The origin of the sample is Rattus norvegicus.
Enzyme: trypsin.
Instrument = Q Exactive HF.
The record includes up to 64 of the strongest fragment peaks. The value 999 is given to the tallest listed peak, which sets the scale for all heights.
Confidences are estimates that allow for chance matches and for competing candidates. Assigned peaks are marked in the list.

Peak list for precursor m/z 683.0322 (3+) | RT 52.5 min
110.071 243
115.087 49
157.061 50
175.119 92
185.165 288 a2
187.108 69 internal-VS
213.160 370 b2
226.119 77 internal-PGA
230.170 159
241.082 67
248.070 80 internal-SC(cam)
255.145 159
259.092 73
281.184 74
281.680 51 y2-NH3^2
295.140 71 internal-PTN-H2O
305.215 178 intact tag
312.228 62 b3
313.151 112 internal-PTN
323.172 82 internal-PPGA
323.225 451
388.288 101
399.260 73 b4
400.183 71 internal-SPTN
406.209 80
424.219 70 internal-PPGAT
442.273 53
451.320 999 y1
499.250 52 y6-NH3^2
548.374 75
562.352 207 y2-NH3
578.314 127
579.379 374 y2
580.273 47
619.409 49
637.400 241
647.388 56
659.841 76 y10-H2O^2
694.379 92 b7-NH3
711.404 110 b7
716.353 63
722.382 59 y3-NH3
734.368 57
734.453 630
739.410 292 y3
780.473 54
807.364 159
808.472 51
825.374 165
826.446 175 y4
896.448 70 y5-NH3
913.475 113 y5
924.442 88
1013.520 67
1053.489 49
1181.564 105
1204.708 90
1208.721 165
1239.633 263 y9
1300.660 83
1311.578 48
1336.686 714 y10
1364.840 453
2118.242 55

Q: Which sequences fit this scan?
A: VLVSPTNPPGATSSC(cam)QK(tmtpro) - 99%

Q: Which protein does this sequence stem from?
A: General vesicular transport factor p115 (Uso1, P41542), residues 289 to 305.

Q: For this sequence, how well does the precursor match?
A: The m/z should be 683.0320 in theory, so the error is +0.4 ppm.